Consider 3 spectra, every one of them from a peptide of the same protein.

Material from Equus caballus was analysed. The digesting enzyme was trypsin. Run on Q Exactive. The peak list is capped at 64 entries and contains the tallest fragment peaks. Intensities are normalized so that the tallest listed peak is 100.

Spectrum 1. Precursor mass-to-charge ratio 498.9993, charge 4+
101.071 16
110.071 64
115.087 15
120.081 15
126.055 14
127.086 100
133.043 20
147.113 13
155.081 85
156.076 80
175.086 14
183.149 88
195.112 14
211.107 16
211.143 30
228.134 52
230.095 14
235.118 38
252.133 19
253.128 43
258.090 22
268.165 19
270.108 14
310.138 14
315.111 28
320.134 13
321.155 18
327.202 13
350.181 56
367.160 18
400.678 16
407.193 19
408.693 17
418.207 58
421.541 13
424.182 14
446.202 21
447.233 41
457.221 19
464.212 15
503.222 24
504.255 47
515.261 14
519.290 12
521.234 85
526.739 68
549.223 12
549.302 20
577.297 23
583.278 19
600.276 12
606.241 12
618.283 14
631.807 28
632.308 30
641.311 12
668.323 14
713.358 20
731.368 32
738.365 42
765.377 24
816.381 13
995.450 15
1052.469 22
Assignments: y1 +H at 156.076, y2 +P at 253.128, y3 +P at 350.181, y4 +P at 447.233, y5 +G at 504.255, y6 +H at 641.311, y7 +P at 738.365, y9 +PC[Carbamidomethyl] at 995.450, y10 +G at 1052.469, y10++ at 526.739, y11++ +L at 583.278, y12++ +P at 631.807, y12+++ at 421.541, b2 +GP at 155.081, b3 +P at 252.133, b5 +PD at 464.212, b6 +G at 521.234, b7 +P at 618.283, b8 +L at 731.368, y2-H2O at 235.118, b5-H2O at 446.202, b6-H2O at 503.222, b7-H2O at 600.276, b8-H2O at 713.358, a2 at 127.086, int PL-CO at 183.149, int PP at 195.112, int PL at 211.143, int PC[Carbamidomethyl]-CO at 230.095, int PC[Carbamidomethyl] at 258.090, int GPL at 268.165, int PDG at 270.108, int PPD at 310.138, int GPC[Carbamidomethyl] at 315.111, int PPDG at 367.160, int PPPD at 407.193, int PC[Carbamidomethyl]PHG at 549.223, int PPDGPL at 577.297, imm(H) at 110.071, imm(C(cam)) at 133.043, y12++ iso1 at 632.308
Peptide candidates:
1. GPPPDGPLPLGPC[Carbamidomethyl]PHGPPPH (98%)

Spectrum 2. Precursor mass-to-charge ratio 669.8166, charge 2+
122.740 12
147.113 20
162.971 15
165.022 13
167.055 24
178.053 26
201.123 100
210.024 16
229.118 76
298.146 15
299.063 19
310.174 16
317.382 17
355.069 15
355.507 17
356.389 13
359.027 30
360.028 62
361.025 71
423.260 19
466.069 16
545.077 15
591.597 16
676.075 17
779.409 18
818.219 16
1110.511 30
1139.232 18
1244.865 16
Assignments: y1 +K at 147.113, y2 +Y at 310.174, y3 +L at 423.260, y6 +C[Carbamidomethyl]PV at 779.409, y9 +ESD at 1110.511, b2 +VE at 229.118, a2 at 201.123
Peptide candidates:
1. VEESDC[Carbamidomethyl]PVLYK (99%)

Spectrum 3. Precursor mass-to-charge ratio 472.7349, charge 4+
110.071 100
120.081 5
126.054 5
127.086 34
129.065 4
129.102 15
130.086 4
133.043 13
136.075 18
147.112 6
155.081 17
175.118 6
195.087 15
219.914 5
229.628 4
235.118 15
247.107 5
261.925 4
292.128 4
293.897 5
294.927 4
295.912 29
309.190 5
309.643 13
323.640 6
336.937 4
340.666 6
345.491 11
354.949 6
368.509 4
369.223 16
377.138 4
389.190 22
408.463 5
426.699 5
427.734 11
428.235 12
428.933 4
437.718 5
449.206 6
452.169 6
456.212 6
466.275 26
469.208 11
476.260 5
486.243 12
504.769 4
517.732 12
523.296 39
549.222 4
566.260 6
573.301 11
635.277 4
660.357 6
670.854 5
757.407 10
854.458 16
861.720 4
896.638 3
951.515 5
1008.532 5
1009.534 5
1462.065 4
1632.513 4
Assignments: y1 +R at 175.118, y3 +PP at 369.223, y4 +P at 466.275, y5 +G at 523.296, y6 +H at 660.357, y7 +P at 757.407, y8 +P at 854.458, y8++ at 427.734, y9 +P at 951.515, y9++ at 476.260, y10 +G at 1008.532, y10++ at 504.769, y11++ +H at 573.301, y16++++ at 408.463, b4 at 452.169, b5 +P at 549.222, b6++ +P at 323.640, b9++ +PHG at 469.208, b10++ +P at 517.732, b10+++ at 345.491, b11++ +P at 566.260, b3-H2O at 377.138, a1 at 133.043, int GP-CO at 127.086, int GP at 155.081, int HG at 195.087, int PH at 235.118, int PHGP at 389.190, int PHGPP at 486.243, imm(H) at 110.071, y8++ iso1 at 428.235, y10 iso1 at 1009.534
Peptide candidates:
1. C[Carbamidomethyl]PHGPPPHGPPPHGPPPR (99%)

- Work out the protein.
  Histidine-rich glycoprotein (hrg, A0A915VF08).

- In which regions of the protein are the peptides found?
  VEESDCPVLYK (76-86), GPPPDGPLPLGPCPHGPPPH (324-343), CPHGPPPHGPPPHGPPPR (336-353).

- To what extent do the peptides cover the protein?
  Coverage by residue: 41 of 509 (8%).